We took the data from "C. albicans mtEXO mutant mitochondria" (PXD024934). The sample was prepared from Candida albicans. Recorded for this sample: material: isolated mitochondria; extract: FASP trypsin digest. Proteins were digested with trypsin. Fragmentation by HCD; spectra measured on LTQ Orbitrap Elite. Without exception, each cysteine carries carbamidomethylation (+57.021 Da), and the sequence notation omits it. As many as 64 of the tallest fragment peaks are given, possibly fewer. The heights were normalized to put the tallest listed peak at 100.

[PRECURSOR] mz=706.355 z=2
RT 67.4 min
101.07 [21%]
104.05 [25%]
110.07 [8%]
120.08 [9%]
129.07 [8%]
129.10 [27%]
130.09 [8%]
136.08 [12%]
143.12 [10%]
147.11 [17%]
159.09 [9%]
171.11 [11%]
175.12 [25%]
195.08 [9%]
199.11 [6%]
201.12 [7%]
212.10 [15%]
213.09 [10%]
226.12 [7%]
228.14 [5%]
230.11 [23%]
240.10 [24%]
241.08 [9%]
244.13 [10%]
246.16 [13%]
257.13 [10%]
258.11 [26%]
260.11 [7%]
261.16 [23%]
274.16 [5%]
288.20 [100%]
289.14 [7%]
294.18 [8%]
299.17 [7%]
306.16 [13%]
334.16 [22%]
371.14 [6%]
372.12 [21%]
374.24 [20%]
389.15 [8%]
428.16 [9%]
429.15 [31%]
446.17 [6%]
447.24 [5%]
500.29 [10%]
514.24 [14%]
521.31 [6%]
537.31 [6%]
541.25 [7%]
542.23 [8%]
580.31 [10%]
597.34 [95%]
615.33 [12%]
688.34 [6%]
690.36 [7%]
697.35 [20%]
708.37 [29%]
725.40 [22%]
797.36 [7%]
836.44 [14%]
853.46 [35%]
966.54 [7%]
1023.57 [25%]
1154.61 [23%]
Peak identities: y1+ +R at 175.12, y2+ +L at 288.20, y4+ +PD at 500.29, y5+ +P at 597.34, y6+ +Q at 725.40, y7+ +Q at 853.46, y8+ +I at 966.54, y9+ +G at 1023.57, y10+ +M at 1154.61, b2+ +QE at 258.11, b3+ +M at 389.15, b4+ +G at 446.17, y5-NH3+ at 580.31, y6-NH3+ at 708.37, y7-NH3+ at 836.44, b2-H2O+ at 240.10, b2-NH3+ at 241.08, b3-H2O+ at 371.14, b3-NH3+ at 372.12, b4-H2O+ at 428.16, b4-NH3+ at 429.15, b5-H2O+ at 541.25, b5-NH3+ at 542.23, b7-H2O+ at 797.36, a1+ at 101.07, a2+ at 230.11, parent-H2O++ at 697.35, internal GI-CO at 143.12, internal GI at 171.11, internal PD at 213.09, internal QP at 226.12, internal QQ at 257.13, internal GIQ at 299.17, imm(M) at 104.05
Putative peptide: QEMGIQQPPDLR
Posterior probability: 99%
Mods: none; Molecular formula: C59H98N18O20S; Cleavages seen: 9 of 11; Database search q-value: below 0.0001; Source protein: Ubiquinone biosynthesis protein COQ4, mitochondrial (COQ4, Q5AI44); Location: 292-303; Stretches of unproven order: Q1-E2, P9-D10